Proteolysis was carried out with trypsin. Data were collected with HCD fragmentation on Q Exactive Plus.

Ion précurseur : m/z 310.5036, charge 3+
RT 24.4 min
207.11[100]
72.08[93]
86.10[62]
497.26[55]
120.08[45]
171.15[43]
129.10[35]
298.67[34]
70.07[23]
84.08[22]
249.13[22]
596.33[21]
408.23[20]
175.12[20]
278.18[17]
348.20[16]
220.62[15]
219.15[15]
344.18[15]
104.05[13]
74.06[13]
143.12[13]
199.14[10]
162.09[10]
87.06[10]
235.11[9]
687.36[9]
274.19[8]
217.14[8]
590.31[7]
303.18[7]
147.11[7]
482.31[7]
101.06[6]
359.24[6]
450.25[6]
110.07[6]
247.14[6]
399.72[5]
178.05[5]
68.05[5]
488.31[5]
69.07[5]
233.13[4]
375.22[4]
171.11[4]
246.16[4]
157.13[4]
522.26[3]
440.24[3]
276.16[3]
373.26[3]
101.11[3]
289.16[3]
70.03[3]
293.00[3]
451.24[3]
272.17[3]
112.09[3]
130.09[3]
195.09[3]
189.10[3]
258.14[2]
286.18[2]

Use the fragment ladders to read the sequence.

From precursor m/z 310.5036 and charge 3+, the neutral mass comes to 928.489 Da.

y series read C-terminus first; origin at water plus a proton (19.018):
y1 175.12: +156.10 = R
y2 303.18: +128.06 = Q
y3 440.24: +137.06 = H
y4 497.26: +57.02 = G
y5 596.33: +99.07 = V
The last y ion falls 333.17 short of MH+, which corresponds to possibly F + W (order not shown)

From these steps alone: [333.17]VGHQR.

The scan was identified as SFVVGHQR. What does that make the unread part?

The gap of 333.17 is SFV, calculated 333.169.
Peptide mass: 928.488 Da (calculated).

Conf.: very strong
Fragment matches: 175.12 [y1+], 303.18 [y2+], 440.24 [y3+], 220.62 [y3++], 497.26 [y4+], 249.13 [y4++], 596.33 [y5+], 298.67 [y5++], 348.20 [y6++], 235.11 [b2+], 207.11 [a2+], 171.15 [int. VV-CO], 195.09 [int. GH], 199.14 [int. VV], 219.15 [int. FV-CO], 247.14 [int. FV], 72.08 [imm V], 110.07 [imm H], 112.09 [imm R-NH3], 120.08 [imm F]